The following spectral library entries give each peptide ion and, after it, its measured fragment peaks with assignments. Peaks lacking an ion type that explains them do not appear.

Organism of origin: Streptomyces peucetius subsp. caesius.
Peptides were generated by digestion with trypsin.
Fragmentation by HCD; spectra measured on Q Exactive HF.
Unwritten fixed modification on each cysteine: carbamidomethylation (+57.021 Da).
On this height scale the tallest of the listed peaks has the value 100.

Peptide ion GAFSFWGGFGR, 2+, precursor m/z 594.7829
120.081=100 [imm. F]
679.331=42 [y6]
493.252=33 [y5]
913.429=20 [y8]
826.398=16 [y7]
175.120=13 [y1]
159.092=12 [imm. W]
101.071=9 [a2]
345.156=9 [b4-H2O]
235.107=7 [internal FS]
207.112=6 [internal FS-CO]
129.066=6 [b2]
P(correct): 0.99

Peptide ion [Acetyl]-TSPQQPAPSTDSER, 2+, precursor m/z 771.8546
959.444=100 [y9]
354.177=39 [internal PQQ]
226.119=38 [internal PQ]
791.353=24 [y7]
391.194=12 [y3]
1070.474=11 [y10-NH3]
862.389=8 [y8]
175.119=6 [y1]
441.209=5 [internal SPQQ]
648.294=5 [y12-NH3^2]
198.124=4 [internal PQ-CO]
1087.500=4 [y10]
313.150=4 [internal SPQ]
656.811=4 [y12^2]
535.248=4 [y10-H2O^2]
185.092=4 [internal SP]
257.123=4 [internal QQ]
396.180=4 [y7^2]
942.423=4 [y9-NH3]
941.429=3 [y9-H2O]
157.097=3 [internal SP-CO]
506.224=3 [y4]
584.266=2 [b5]
213.088=2 [b2-H2O]
607.268=2 [y5]
P(correct): 0.99